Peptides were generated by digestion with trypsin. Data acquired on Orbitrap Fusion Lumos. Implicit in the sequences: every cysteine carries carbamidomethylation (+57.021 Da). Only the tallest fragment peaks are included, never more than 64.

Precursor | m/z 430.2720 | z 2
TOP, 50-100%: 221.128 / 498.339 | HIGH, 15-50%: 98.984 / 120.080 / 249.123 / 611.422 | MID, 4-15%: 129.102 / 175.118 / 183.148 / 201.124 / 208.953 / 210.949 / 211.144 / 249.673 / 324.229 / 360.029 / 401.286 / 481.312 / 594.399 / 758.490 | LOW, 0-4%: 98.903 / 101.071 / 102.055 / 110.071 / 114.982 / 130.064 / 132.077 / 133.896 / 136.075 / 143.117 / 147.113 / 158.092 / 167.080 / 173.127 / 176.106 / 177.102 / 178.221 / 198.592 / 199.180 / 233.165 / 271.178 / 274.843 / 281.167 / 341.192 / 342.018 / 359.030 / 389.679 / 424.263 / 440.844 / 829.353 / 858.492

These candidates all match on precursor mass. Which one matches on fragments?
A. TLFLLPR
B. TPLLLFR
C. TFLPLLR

(C)

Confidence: firm, 99%
Assigned peaks:
120.080,imm. F
158.092,y1-NH3+
175.118,y1+
183.148,int LP-CO
211.144,int LP
221.128,a2+
249.123,b2+
249.673,y4++
271.178,y2-NH3+
324.229,int LPL
401.286,y3+
481.312,y4-NH3+
498.339,y4+
594.399,y5-NH3+
611.422,y5+
758.490,y6+